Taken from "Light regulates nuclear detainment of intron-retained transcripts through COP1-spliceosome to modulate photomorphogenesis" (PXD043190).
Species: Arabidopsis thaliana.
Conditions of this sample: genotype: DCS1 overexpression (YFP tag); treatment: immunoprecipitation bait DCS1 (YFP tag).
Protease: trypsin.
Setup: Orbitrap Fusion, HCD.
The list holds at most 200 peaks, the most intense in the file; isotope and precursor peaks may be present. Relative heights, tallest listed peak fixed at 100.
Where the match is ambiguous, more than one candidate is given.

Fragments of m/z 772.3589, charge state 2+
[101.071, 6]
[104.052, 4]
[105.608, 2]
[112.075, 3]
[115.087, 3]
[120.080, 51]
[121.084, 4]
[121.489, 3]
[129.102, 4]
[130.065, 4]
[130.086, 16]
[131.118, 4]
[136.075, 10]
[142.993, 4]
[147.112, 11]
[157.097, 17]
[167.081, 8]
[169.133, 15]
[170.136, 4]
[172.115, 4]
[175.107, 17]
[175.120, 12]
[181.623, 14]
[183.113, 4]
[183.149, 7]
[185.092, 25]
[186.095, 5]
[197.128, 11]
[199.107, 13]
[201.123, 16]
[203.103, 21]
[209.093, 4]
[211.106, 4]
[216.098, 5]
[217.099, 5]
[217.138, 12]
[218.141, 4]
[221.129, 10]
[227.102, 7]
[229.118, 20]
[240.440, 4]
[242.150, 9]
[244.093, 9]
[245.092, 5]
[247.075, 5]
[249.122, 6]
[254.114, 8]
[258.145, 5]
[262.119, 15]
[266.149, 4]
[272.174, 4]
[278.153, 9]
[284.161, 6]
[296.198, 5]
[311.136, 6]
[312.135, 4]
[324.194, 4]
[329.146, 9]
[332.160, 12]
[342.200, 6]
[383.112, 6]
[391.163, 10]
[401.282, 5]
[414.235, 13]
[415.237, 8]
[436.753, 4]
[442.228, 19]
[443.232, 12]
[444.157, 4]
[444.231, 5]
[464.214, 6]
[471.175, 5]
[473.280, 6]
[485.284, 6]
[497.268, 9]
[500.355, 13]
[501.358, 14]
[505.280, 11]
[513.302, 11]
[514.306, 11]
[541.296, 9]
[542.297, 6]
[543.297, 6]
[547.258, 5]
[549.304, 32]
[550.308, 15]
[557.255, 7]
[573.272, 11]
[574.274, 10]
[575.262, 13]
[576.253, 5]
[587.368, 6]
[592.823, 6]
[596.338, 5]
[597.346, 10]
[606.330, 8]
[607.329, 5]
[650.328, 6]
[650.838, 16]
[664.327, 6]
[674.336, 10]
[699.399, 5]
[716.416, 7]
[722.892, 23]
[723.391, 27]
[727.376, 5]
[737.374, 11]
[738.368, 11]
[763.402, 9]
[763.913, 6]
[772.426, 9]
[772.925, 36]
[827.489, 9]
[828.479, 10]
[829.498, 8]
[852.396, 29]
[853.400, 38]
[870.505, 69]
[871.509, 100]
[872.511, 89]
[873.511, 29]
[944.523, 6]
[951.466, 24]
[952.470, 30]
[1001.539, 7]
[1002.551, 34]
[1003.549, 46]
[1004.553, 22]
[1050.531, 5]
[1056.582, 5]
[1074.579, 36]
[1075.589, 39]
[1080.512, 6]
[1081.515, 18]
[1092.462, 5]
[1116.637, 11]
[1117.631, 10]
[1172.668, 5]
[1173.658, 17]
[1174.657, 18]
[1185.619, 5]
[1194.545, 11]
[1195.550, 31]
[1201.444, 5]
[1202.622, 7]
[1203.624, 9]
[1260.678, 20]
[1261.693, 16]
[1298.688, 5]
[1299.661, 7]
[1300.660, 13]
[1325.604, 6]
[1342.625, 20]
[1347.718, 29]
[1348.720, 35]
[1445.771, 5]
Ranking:
- TTFNEVDMTNLMK, 99%
Formula: C65H106N16O23S2
Explained intensity: 14%
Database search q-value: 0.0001
Neutral mass: 1542.703 Da
Specificity: one end was not made by the enzyme
Matched peaks: 147.112 -> y1; 278.153 -> y2; 505.280 -> y4; 606.330 -> y5; 737.374 -> y6; 852.396 -> y7; 951.466 -> y8; 1080.512 -> y9; 1194.545 -> y10; 203.103 -> b2; 464.214 -> b4; 129.102 -> y1-H2O; 130.086 -> y1-NH3; 185.092 -> b2-H2O; 332.160 -> b3-H2O; 175.107 -> a2; 104.052 -> imm. M; 120.080 -> imm. F; 121.084 -> imm. F iso1; 186.095 -> b2-H2O iso1; 607.329 -> y5 iso1